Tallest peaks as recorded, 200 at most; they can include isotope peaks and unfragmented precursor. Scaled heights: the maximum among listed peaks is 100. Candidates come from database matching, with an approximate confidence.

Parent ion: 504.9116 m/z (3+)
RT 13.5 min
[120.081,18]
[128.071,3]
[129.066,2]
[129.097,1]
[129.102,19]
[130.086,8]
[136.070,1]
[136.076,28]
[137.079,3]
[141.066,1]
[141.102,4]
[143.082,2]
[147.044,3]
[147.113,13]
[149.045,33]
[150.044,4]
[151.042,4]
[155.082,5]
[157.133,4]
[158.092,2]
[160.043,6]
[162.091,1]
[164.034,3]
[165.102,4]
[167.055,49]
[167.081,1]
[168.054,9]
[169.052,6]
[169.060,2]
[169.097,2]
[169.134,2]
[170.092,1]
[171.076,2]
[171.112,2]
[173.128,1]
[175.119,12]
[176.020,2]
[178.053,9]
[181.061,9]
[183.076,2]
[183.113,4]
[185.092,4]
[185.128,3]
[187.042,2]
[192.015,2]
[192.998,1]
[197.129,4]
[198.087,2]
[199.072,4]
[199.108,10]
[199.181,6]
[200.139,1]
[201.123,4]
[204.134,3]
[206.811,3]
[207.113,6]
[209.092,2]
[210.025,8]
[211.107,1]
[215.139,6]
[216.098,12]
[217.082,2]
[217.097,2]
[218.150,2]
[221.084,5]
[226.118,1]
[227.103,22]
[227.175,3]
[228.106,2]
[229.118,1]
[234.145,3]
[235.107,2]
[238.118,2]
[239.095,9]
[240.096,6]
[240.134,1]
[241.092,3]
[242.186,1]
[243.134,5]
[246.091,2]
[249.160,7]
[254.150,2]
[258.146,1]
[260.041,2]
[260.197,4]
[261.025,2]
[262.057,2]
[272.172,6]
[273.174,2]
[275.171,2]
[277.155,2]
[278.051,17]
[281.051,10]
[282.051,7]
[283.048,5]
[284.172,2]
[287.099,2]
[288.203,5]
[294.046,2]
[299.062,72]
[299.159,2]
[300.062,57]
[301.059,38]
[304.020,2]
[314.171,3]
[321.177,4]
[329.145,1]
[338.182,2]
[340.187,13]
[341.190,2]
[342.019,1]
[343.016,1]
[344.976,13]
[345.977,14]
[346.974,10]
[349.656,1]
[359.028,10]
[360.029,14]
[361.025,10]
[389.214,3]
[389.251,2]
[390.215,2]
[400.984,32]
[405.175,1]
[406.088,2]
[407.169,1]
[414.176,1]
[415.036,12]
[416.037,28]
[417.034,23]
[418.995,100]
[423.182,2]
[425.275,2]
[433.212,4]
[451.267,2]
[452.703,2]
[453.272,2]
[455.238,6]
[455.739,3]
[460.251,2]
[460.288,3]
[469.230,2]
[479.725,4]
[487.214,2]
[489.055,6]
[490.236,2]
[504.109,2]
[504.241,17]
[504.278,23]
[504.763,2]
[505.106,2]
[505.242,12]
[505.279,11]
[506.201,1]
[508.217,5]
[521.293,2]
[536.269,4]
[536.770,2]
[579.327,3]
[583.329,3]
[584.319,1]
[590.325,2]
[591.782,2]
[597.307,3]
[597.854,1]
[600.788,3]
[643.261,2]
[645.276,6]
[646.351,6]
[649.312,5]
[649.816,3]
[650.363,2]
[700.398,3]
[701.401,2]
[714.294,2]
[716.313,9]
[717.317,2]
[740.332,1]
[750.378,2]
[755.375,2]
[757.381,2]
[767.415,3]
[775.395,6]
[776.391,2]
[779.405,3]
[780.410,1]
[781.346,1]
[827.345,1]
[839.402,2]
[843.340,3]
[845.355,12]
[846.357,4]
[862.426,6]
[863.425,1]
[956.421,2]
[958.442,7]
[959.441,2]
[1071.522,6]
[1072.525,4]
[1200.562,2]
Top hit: SQPELIEAHTCER - 90%
Molecular formula: C62H101N19O23S; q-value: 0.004; Protein: Tubulin-specific chaperone D (TBCD, Q9BTW9); Residues: 889-901; Order not fixed by the main ion series: S1-Q2, C11-E12
Peak labels: [(175.12, "y1"), (407.17, "y3"), (508.22, "y4"), (645.28, "y5"), (716.31, "y6"), (845.36, "y7"), (423.18, "y7++"), (958.44, "y8"), (479.73, "y8++"), (1071.52, "y9"), (536.27, "y9++"), (1200.56, "y10"), (600.79, "y10++"), (649.31, "y11++"), (433.21, "y11+++"), (216.10, "b2"), (158.09, "y1-NH3"), (349.66, "y6-H2O++"), (827.35, "y7-H2O"), (414.18, "y7-H2O++"), (591.78, "y10-H2O++"), (198.09, "b2-H2O"), (199.07, "b2-NH3"), (536.77, "y9++ 13C"), (649.82, "y11++ 13C"), (717.32, "y6 13C"), (846.36, "y7 13C"), (959.44, "y8 13C"), (1072.53, "y9 13C")]

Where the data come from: The sample was sourced from Homo sapiens. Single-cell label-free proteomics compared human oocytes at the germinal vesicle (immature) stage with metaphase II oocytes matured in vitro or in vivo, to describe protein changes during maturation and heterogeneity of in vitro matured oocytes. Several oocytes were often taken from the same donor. Experimental condition: material: oocyte (single cell); time: germinal vesicle stage; treatment: none (immature). For digestion, trypsin was used. Acquisition details: instrument Q Exactive HF, fragmentation HCD.